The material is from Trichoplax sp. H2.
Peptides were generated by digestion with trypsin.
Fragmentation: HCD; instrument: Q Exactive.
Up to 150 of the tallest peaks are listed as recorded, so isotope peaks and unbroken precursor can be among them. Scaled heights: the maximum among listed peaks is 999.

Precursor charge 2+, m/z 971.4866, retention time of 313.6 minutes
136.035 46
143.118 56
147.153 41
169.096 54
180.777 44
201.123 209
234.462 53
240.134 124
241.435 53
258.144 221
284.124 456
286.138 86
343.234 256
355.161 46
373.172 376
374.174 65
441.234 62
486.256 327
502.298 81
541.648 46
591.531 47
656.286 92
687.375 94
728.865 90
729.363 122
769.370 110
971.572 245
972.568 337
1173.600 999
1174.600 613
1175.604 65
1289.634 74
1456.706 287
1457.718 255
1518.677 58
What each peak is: y5 (502.298) | y7 (687.375) | y11 (1173.600) | y14 (1456.706) | y14 2+ (728.865) | b2 (201.123) | b3 (258.144) | b5 (486.256) | b8 (769.370) | b3-H2O (240.134) | int PA (169.096) | int DPA (284.124) | int GLD (286.138) | int SGLD (373.172) | int SGLD 13C (374.174) | y14 2+ 13C (729.363) | y11 13C (1174.600) | y11 13C2 (1175.604) | y14 13C (1457.718)
Matches:
#1 ISGLDPADPNFQGQANAVK (highly likely)
Precursor error: -0.3 ppm
Explained intensity: 75%
Bonds covered: 6 of 18
Neutral mass: 1940.959 Da